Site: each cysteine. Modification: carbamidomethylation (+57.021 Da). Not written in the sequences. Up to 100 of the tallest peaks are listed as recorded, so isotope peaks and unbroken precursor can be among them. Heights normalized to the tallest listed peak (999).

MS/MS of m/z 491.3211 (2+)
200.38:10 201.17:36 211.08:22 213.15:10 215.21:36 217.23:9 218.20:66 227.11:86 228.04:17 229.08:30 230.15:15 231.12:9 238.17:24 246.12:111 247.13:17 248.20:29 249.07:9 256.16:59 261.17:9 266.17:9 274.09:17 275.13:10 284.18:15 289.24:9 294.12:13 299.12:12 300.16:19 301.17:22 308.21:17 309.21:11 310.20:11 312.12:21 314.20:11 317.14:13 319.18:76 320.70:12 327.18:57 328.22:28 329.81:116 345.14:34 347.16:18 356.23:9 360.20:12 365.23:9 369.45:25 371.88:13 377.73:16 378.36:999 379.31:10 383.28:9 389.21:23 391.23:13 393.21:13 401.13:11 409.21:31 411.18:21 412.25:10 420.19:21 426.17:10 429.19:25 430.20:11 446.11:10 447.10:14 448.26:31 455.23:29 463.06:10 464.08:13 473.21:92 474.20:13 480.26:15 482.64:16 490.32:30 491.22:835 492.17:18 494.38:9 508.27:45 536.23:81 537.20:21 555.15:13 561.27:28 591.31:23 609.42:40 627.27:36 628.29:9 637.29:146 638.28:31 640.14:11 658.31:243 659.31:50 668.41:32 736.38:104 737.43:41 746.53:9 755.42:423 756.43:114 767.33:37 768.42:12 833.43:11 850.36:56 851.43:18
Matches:
1. LLPPLTVTK	firm, 99%
Explained intensity: 41%
Bonds covered: 5 of 8
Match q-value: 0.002
Protein: Acetylornithine aminotransferase (argD, P36839)
Position in protein: 355-363
Precursor neutral mass: 980.628 Da
Order taken from the database: T6-V7, T8-K9
Peak labels: b2 = 227.11; y2 = 248.20; y6^2 = 329.81; y7^2 = 378.36; y4 = 448.26; y5 = 561.27; y6 = 658.31; y6 M+1 = 659.31; y7 = 755.42; y7 M+1 = 756.43

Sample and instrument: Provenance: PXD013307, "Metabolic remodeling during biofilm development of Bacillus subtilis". The sample comes from Bacillus subtilis subsp. subtilis NCIB 3610 = ATCC 6051 = DSM 10. Proteins were digested with trypsin. Precursors were fragmented using HCD. MS2 resolution: low (0.5 m/z tolerance).